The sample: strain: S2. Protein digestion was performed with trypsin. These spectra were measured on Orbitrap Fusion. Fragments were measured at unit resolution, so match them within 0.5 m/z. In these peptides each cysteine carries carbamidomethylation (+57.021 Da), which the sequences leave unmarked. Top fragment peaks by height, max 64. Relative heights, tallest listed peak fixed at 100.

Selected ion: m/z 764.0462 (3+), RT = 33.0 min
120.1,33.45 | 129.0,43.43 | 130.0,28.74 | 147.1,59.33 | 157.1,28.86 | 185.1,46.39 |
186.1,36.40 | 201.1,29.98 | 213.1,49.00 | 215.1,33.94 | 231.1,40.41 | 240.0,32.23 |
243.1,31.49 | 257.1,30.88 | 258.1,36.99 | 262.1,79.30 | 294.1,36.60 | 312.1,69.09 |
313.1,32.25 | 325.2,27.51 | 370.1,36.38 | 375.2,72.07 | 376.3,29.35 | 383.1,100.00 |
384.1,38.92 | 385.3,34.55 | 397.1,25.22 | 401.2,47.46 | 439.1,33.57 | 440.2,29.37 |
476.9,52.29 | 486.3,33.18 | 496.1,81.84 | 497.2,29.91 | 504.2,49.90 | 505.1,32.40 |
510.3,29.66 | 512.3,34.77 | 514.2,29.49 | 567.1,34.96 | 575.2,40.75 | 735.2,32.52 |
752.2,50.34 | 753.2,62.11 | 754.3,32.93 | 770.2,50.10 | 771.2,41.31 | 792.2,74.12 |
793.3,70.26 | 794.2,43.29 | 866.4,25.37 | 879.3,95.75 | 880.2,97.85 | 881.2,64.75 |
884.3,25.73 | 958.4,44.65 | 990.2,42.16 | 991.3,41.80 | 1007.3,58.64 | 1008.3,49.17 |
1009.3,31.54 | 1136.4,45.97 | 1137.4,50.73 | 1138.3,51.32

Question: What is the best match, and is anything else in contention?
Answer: {"ETVALANAISALEQSGCAEIDK": "very high"}

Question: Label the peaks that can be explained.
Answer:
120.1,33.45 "?" | 129.0,43.43 "y1-H2O" | 130.0,28.74 "?" | 147.1,59.33 "y1" | 157.1,28.86 "?" | 185.1,46.39 "?" |
186.1,36.40 "?" | 201.1,29.98 "b4²⁺" | 213.1,49.00 "?" | 215.1,33.94 "?" | 231.1,40.41 "b2" | 240.0,32.23 "?" |
243.1,31.49 "?" | 257.1,30.88 "?" | 258.1,36.99 "?" | 262.1,79.30 "y2" | 294.1,36.60 "?" | 312.1,69.09 "b3-H2O" |
313.1,32.25 "?" | 325.2,27.51 "?" | 370.1,36.38 "?" | 375.2,72.07 "y3" | 376.3,29.35 "?" | 383.1,100.00 "b4-H2O" |
384.1,38.92 "?" | 385.3,34.55 "?" | 397.1,25.22 "y7²⁺" | 401.2,47.46 "b4" | 439.1,33.57 "?" | 440.2,29.37 "?" |
476.9,52.29 "?" | 486.3,33.18 "?" | 496.1,81.84 "?" | 497.2,29.91 "?" | 504.2,49.90 "y4" | 505.1,32.40 "?" |
510.3,29.66 "?" | 512.3,34.77 "?" | 514.2,29.49 "b5" | 567.1,34.96 "?" | 575.2,40.75 "y5" | 735.2,32.52 "y6" |
752.2,50.34 "?" | 753.2,62.11 "?" | 754.3,32.93 "?" | 770.2,50.10 "?" | 771.2,41.31 "?" | 792.2,74.12 "y7" |
793.3,70.26 "?" | 794.2,43.29 "?" | 866.4,25.37 "b9-NH3" | 879.3,95.75 "y8" | 880.2,97.85 "?" | 881.2,64.75 "?" |
884.3,25.73 "?" | 958.4,44.65 "b19²⁺" | 990.2,42.16 "?" | 991.3,41.80 "?" | 1007.3,58.64 "y9" | 1008.3,49.17 "?" |
1009.3,31.54 "?" | 1136.4,45.97 "y10" | 1137.4,50.73 "?" | 1138.3,51.32 "?"

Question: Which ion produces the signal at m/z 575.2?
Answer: m/z 575.2 is assigned as y5, that is, the last 5 residues (AEIDK), charge 1+.

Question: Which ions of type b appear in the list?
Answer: b2, b4, b5 and b19.

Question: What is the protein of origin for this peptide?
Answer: Exosome complex component RRP40 (Rrp40, Q8IPX7, Drosophila melanogaster), residues 200 to 221.